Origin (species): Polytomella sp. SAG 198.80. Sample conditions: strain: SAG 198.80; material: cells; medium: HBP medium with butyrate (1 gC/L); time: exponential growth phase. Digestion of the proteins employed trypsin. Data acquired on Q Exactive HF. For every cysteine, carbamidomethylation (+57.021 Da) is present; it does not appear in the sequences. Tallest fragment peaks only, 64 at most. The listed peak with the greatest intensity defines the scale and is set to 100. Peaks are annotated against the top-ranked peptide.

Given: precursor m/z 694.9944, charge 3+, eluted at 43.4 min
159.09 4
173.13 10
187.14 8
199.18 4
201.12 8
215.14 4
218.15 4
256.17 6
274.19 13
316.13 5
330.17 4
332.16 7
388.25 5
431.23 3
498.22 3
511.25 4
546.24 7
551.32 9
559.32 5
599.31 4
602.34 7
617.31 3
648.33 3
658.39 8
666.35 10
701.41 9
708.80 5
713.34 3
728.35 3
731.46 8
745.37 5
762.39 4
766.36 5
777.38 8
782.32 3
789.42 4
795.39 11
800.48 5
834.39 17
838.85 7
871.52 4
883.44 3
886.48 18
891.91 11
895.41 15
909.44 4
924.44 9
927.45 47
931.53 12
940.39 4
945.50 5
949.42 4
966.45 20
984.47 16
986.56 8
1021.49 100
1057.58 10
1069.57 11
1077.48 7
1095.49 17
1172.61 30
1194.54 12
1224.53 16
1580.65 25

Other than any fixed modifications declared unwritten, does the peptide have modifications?
No reportable modification.

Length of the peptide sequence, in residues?
Residues: 18.

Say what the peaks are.
218.15 [y2]; 388.25 [y4]; 551.32 [y5]; 666.35 [y6]; 795.39 [y7]; 909.44 [y8]; 966.45 [y9]; 1095.49 [y10]; 1224.53 [y11]; 201.12 [b2]; 332.16 [b3]; 431.23 [b4]; 617.31 [b5]; 648.33 [y6-18]; 777.38 [y7-18]; 949.42 [y9-17]; 1077.48 [y10-18]; 728.35 [b6-18]; 173.13 [a2]; 546.24 [int. MVWE]; 159.09 [W immonium]

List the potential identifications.
SIMVWEIEEGNEDYAVAK (prob. 0.99)
Further peaks fit a co-eluting peptide: TLDADAVVAAALEK (2+), giving 215.14 [b2]; 330.17 [b3]; 701.41 [y7]; 800.48 [y8]; 871.52 [y9]; 1057.58 [y11]; 1172.61 [y12]